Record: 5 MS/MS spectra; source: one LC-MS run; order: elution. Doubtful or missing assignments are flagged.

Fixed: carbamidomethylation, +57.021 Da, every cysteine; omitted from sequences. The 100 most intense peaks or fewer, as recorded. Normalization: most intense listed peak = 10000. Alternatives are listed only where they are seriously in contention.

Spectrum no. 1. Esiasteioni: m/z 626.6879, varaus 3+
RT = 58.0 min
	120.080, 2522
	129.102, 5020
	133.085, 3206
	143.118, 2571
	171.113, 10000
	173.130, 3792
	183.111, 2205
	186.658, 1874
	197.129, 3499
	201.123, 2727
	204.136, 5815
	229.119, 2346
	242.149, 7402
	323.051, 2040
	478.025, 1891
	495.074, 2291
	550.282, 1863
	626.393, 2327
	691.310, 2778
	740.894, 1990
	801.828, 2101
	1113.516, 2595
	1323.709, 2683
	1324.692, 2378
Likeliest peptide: LGALTVGVVTRPFSFEGK (uncertain, 60%)
Ions assigned: imm(F) = 120.080, y1-H2O = 129.102, a2 = 143.118, b2 = 171.113, int(TV-CO) = 173.130, int(TV-H2O) = 183.111, int(TV) = 201.123, y2 = 204.136, b3 = 242.149, y12 = 1323.709

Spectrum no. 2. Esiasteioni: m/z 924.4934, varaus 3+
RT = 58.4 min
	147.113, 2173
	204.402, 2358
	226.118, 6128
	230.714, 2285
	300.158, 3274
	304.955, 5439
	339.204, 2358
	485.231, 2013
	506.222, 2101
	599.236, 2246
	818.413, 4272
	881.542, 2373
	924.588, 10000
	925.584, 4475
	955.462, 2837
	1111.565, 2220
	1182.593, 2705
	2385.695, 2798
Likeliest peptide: ELGLNPQIVNVNGGAIAVGHPLGMSGTR (uncertain, 60%)
Ions assigned: b3 = 300.158, y8 = 818.413, y9 = 955.462, y11 = 1111.565, y12 = 1182.593

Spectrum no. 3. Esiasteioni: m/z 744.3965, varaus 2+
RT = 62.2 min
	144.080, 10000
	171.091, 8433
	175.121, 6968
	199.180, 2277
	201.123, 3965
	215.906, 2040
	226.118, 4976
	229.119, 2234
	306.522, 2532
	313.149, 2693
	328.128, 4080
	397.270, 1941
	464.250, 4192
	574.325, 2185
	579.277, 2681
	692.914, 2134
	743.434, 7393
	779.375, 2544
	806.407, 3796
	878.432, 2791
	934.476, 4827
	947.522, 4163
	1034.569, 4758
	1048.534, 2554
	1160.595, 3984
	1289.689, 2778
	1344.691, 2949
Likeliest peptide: DLPQSPYLAAVTGR (probable, 90%)
Share of listed intensity explained: 23% | Protein match: Uroporphyrinogen decarboxylase (hemE, P9WFE1) | Location: 6-19 | Stretches of unproven order: D1-L2, P3-Q4, P6-L8, A9-G13
Ions assigned: y1 = 175.121, a2 = 201.123, b2 = 229.119, y6 = 574.325, y9 = 947.522, y10 = 1034.569

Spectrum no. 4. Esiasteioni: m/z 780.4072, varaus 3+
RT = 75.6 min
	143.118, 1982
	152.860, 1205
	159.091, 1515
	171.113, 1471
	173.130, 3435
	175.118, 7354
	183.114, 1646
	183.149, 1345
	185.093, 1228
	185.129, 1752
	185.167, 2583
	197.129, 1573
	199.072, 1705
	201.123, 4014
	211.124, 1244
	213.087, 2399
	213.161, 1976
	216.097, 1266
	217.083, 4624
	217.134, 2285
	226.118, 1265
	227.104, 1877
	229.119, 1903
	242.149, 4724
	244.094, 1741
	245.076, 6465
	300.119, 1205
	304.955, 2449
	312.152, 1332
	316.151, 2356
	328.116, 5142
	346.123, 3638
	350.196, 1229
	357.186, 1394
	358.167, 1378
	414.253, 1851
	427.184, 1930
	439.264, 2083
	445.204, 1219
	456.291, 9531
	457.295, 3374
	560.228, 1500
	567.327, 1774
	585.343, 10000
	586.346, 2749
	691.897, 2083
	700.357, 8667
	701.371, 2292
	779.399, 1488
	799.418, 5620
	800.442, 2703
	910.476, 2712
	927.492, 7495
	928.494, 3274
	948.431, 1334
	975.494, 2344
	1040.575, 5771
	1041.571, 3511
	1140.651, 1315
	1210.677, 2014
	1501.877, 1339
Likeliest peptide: DETVDLQSAGIAVIQVDEPALR (secure, 99%)
Share of listed intensity explained: 75% | Protein match: 5-methyltetrahydropteroyltriglutamate--homocysteine methyltransferase (metE, P9WK07) | Location: 589-610 | Stretches of unproven order: D1-E2, V4-D5, L6-I11, A12-V13, P19-L21
Ions assigned: int(GI-CO) = 143.118, int(GI) = 171.113, int(TV-CO) = 173.130, y1 = 175.118, int(TV-H2O) = 183.114, int(IA) = 185.129, int(VI-CO) = 185.167, int(TV) = 201.123, int(VI) = 213.161, int(QS) = 216.097, a2 = 217.083, int(EP) = 227.104, int(DL) = 229.119, int(LQ) = 242.149, b2 = 245.076, int(TVD) = 316.151, b3-H2O = 328.116, b3 = 346.123, b4-H2O = 427.184, y4-NH3 = 439.264, y4 = 456.291, y4 isotope = 457.295, b5 = 560.228, y5-H2O = 567.327, y5 = 585.343, y5 isotope = 586.346, y6 = 700.357, y7 = 799.418, y8-NH3 = 910.476, y8 = 927.492, y8 isotope = 928.494, y9 = 1040.575, y9 isotope = 1041.571, y11 = 1210.677

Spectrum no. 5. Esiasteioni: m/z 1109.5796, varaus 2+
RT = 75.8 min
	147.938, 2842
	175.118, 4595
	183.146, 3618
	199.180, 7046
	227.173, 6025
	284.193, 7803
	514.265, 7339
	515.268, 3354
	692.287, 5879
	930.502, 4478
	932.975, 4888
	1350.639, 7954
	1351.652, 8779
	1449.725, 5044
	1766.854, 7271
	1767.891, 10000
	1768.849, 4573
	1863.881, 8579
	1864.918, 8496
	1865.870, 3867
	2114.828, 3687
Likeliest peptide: LIGAPPGYVGYEAGGQLTEAVR (probable, 90%)
Share of listed intensity explained: 62% | Protein match: Chaperone protein ClpB (clpB, P9WPD1) | Location: 648-669 | Stretches of unproven order: P6-Y8, G10-A13, G14-V21
Ions assigned: y1 = 175.118, a2 = 199.180, b2 = 227.173, b3 = 284.193, int(PPGYV) = 514.265, int(PPGYV) isotope = 515.268, y9 = 930.502, y13 = 1350.639, y13 isotope = 1351.652, y14 = 1449.725, y17 = 1766.854, y18 = 1863.881

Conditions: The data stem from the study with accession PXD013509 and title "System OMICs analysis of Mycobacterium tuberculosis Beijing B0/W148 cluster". The sample analysed here came from Mycobacterium tuberculosis. The peptides come from proteins digested with trypsin. Acquired on Q Exactive.